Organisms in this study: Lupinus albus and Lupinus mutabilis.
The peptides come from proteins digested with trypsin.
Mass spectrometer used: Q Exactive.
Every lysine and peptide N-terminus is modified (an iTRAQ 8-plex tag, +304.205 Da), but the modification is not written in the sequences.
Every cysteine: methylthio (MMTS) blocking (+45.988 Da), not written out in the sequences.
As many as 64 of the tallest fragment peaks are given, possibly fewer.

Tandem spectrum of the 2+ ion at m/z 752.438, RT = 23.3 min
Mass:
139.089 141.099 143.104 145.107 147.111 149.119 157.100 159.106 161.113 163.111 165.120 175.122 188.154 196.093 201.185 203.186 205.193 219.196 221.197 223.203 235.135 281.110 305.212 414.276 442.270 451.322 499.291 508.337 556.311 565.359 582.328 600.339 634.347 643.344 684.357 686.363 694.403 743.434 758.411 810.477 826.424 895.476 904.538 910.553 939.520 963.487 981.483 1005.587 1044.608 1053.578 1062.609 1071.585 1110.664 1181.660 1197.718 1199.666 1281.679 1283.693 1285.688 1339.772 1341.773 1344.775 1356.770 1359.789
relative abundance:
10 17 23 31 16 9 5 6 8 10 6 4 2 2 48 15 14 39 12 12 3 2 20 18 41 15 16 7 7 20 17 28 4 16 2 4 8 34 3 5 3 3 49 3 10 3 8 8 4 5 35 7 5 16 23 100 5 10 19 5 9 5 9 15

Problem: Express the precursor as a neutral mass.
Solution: It is 1502.861 Da, since (m/z − 1.00728) × 2 gives that value.

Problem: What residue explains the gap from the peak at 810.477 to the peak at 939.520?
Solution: The distance between the peaks is 129.043, which fits the residue mass of glutamate (E), 129.043.

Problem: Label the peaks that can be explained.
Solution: 451.32 (y1 +K), 508.34 (y2 +G), 565.36 (y3 +G), 694.40 (y4 +E), 904.54 (y6 +PL), 1005.59 (y7 +T), 1062.61 (y8 +G), 442.27 (b1 +H), 499.29 (b2 +G), 600.34 (b3 +T), 810.48 (b5 +PL), 939.52 (b6 +E), 1044.61 (y8-H2O), 582.33 (b3-H2O), 414.28 (a1), 743.43 (p-H2O^2), 305.21 (intact tag)

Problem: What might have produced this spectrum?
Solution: HGTPLEGGK
How sure: 99%
Also possible: n/a